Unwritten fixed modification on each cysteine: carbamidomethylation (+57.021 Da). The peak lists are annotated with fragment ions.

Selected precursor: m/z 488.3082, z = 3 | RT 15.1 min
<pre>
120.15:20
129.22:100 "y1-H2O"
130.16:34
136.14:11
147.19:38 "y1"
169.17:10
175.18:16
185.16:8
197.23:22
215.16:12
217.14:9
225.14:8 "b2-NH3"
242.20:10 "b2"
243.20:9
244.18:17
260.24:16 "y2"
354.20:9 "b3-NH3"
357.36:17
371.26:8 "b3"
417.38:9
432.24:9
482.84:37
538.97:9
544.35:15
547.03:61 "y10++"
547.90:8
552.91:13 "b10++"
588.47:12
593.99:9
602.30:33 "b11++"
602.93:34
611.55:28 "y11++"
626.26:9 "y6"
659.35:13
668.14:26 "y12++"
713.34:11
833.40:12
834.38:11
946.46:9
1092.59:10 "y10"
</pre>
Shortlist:
1. KIEPVNRPGLVLK, 99%
Calculated mass: 1461.9031 Da | Observed mass: 1461.903 Da | Order not fixed by the main ion series: P4-R7, P8-L10

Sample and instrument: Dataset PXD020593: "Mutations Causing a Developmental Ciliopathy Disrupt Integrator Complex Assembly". The study covers Drosophila melanogaster and Homo sapiens. Experimental condition: strain: S2. For digestion, trypsin was used. Data were collected on Orbitrap Fusion. Fragment tolerance: 0.5 m/z.